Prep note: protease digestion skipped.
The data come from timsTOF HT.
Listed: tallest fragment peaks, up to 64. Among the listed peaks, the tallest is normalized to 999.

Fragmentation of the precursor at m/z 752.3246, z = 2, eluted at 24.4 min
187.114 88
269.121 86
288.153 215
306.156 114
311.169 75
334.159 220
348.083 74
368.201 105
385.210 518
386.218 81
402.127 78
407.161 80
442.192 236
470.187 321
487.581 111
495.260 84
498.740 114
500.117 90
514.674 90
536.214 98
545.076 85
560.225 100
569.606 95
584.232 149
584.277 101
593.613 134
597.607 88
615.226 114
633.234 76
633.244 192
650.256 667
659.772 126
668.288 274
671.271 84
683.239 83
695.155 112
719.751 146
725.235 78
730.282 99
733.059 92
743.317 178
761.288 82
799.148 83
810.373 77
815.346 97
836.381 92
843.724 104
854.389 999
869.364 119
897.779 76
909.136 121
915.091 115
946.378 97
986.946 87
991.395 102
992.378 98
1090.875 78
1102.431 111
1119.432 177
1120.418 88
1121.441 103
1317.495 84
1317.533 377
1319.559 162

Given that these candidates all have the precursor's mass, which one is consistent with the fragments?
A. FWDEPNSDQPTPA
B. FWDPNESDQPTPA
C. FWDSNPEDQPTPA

C, which is FWDSNPEDQPTPA.

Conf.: 0.99
Peak assignments:
m/z 288.153: y3
m/z 385.210: y4
m/z 854.389: y8
m/z 334.159: b2
m/z 536.214: b4
m/z 650.256: b5
m/z 991.395: b8
m/z 1119.432: b9
m/z 1317.533: b11
m/z 495.260: y5-H2O
m/z 836.381: y8-H2O
m/z 633.234: b5-NH3
m/z 730.282: b6-NH3
m/z 1102.431: b9-NH3
m/z 306.156: a2
m/z 743.317: prec-H2O++
m/z 442.192: int DQPT
m/z 470.187: int PEDQ
m/z 668.288: int PEDQPT